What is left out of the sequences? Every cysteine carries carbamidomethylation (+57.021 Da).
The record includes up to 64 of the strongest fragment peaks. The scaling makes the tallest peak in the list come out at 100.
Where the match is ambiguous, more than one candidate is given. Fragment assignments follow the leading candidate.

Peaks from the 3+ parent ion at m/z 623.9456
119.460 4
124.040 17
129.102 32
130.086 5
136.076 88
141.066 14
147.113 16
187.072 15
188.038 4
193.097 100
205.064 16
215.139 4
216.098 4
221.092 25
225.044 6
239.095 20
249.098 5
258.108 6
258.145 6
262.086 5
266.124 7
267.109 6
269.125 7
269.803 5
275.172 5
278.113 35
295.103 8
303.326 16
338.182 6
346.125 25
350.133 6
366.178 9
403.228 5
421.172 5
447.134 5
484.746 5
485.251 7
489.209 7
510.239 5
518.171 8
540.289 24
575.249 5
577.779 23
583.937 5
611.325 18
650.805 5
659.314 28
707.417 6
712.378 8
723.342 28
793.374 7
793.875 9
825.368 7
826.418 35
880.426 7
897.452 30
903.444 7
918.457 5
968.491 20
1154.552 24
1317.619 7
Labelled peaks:
m/z 147.113: y1 +K
m/z 275.172: y2 +Q
m/z 403.228: y3 +Q
m/z 540.289: y4 +H
m/z 611.325: y5 +A
m/z 712.378: y6 +T
m/z 826.418: y7 +N
m/z 897.452: y8 +A
m/z 968.491: y9 +A
m/z 484.746: y9(2+)
m/z 1154.552: y11 +GE
m/z 577.779: y11(2+)
m/z 1317.619: y12 +Y
m/z 659.314: y12(2+)
m/z 723.342: y13(2+) +Q
m/z 825.368: y15(2+) +M[Oxidation]G
m/z 221.092: b2 +YG
m/z 129.102: y1-18
m/z 130.086: y1-17
m/z 258.145: y2-17
m/z 880.426: y8-17
m/z 650.805: y12-17(2+)
m/z 793.374: y15-64(2+)
m/z 489.209: b5-64
m/z 193.097: a2
m/z 187.072: internal GE
m/z 205.064: internal GM[Oxidation]
m/z 216.098: internal NT
m/z 258.108: internal GEA
m/z 262.086: internal GM[Oxidation]G
m/z 266.124: internal HQ
m/z 350.133: internal YGE
m/z 421.172: internal YGEA
m/z 136.076: imm Y
m/z 793.875: y15-64(2+) 13C
Likeliest peptide: YGM[Oxidation]GQYGEAANTAHQQK [firm]
Monoisotopic mass: 1868.8112 Da
Intensity explained: 72%
Cleavages seen: 13 of 16
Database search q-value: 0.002
Observed mass: 1868.815 Da
Termini: one end was not made by the enzyme
Order taken from the database: Y1-G2, M3-G4, G7-E8

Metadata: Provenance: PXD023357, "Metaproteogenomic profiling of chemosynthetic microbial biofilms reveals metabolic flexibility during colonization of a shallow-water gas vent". Experimental condition: organism: microbial mat metagenome (Epsilon- and Gammaproteobacteria); material: filamentous microbial biofilm; setting: shallow-water marine gas vent, about 3 m depth; extract: total protein, Laemmli buffer and urea, in-gel trypsin digest; method: label-free nanoLC-MS/MS, C18, Q Exactive HF, data-dependent acquisition. The enzyme used for digestion was trypsin.